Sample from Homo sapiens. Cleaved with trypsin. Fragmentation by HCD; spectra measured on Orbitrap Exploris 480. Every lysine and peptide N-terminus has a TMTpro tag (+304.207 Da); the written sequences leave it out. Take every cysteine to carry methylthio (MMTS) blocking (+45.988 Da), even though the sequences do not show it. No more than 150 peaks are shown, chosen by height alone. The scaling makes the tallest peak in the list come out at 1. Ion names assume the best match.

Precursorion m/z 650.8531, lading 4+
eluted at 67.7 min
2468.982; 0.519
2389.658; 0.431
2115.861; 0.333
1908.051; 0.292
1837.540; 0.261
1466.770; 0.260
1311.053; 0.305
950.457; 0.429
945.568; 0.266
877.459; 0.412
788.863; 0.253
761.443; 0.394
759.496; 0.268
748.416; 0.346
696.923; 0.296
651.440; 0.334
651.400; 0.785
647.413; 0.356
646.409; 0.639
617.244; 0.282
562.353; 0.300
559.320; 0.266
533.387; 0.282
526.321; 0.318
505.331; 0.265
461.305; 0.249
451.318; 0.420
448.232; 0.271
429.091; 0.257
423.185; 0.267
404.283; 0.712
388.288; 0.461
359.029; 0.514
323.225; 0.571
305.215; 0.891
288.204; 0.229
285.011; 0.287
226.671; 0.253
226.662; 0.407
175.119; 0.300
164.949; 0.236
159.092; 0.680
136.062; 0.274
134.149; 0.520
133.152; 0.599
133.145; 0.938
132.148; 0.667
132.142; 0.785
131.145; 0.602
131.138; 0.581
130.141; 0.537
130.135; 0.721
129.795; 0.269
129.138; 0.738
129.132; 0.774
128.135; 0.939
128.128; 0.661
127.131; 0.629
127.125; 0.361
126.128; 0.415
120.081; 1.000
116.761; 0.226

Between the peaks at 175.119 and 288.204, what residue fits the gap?
The two peaks differ by 113.085; this matches leucine or isoleucine (L/I), residue mass 113.084.

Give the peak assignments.
ion	m/z
y(1) +R	175.119
y(2) +I	288.204
y(5) +AAE	559.320
y(8) +FED	950.457
b(1) +V	404.283
b(2) +T	505.331
b(4) +QD	748.416
b(5) +E	877.459
Imm-F	120.081
tag ion	305.215
tag reporter	126.128
tag reporter	127.125
tag reporter	127.131
tag reporter	128.128
tag reporter	128.135
tag reporter	129.132
tag reporter	129.138
tag reporter	130.135
tag reporter	130.141
tag reporter	131.138
tag reporter	131.145
tag reporter	132.142
tag reporter	132.148
tag reporter	133.145
tag reporter	133.152
tag reporter	134.149

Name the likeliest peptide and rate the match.
VTQDELKEVFEDAAEIR
Estimated confidence: 0.99

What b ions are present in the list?
b1, b2, b4 and b5.